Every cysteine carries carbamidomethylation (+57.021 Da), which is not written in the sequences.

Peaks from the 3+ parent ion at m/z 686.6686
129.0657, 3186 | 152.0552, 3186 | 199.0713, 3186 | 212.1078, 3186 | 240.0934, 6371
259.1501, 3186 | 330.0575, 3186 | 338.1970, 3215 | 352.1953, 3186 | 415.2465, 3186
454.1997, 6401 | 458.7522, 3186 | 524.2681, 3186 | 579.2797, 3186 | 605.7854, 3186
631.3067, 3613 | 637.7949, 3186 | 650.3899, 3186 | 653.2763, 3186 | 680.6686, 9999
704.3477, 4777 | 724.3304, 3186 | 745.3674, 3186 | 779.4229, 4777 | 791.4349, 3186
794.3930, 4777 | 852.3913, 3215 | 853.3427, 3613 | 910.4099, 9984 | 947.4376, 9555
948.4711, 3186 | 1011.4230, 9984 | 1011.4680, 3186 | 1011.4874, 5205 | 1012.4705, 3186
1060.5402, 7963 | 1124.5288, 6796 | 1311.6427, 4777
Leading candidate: QQVDVINHLTGEAM[Oxidation]TETR (prob. 90%)
Modifications: oxidation on M14
Elemental formula: C84H140N26O32S
Bonds covered: 6 of 17
Protein: Glyoxalase ElbB (elbB, P0ABU5)
Position in protein: 44-61
Peaks accounted for: 724.3304 (y_6), 910.4099 (y_8), 1011.4230 (y_9), 1124.5288 (y_10), 631.3067 (y_11²⁺), 794.3930 (y_14²⁺), 240.0934 (b_2-NH3), 454.1997 (b_4-NH3), 680.6686 (precursor-H2O³⁺)

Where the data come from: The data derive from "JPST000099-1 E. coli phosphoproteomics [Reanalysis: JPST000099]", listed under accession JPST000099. organism=Escherichia coli. Experimental condition: extract: phosphopeptide enrichment. The digestion used trypsin. The peptides were measured on TripleTOF 5600.